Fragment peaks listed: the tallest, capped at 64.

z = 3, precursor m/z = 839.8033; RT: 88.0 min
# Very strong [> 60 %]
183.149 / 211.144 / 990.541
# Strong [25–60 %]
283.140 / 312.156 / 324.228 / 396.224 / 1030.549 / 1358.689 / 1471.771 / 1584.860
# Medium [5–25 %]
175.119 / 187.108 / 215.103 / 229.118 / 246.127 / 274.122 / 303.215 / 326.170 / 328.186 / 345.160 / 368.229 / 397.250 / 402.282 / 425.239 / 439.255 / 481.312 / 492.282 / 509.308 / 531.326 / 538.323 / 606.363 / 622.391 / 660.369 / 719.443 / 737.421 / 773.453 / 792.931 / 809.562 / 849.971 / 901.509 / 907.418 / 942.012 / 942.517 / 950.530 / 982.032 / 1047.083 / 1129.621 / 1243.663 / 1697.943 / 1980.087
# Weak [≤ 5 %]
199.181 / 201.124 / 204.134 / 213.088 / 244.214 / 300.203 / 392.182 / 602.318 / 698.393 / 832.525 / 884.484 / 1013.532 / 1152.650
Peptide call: VDPILPGQILLDNVEQIEEVKR
Estimated confidence: very strong
Mods: none
Formula: C112H189N29O36
Calculated mass: 2516.3850 Da
Intensity explained: 84%
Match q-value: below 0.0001
Taxon: Entamoeba histolytica
Peaks accounted for: y1 at 175.119 | y2 at 303.215 | y3 at 402.282 | y4 at 531.326 | y5 at 660.369 | y6 at 773.453 | y7 at 901.509 | y8 at 1030.549 | y9 at 1129.621 | y10 at 1243.663 | y11 at 1358.689 | y12 at 1471.771 | y13 at 1584.860 | y13^2+ at 792.931 | y14 at 1697.943 | y16^2+ at 942.012 | y17 at 1980.087 | y17^2+ at 990.541 | y18^2+ at 1047.083 | b2 at 215.103 | b3 at 312.156 | b4 at 425.239 | b5 at 538.323 | y7-17 at 884.484 | y8-17 at 1013.532 | y17-17^2+ at 982.032 | a2 at 187.108 | int(PI-28) at 183.149 | int(LD-28) at 201.124 | int(PI) at 211.144 | int(DP) at 213.088 | int(LD) at 229.118 | int(PGQ) at 283.140 | int(PIL) at 324.228 | int(DPI) at 326.170 | int(LPGQ) at 396.224 | int(DPIL) at 439.255 | int(PGQIL) at 509.308 | int(PILPGQ) at 606.363 | int(PGQILL) at 622.391 | y16^2+ isotope at 942.517

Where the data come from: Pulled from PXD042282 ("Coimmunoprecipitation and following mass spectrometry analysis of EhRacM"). The sample analysed here came from Entamoeba histolytica HM-1:IMSS. Conditions of this sample: strain: HM-1:IMSS; material: trophozoites; genotype: HA-EhRacM overexpression; treatment: DSP crosslinking; medium: BIS medium; extract: anti-HA co-immunoprecipitation eluate. The protein sample was treated with trypsin for digestion. Mass spectrometer used: Orbitrap Fusion Lumos.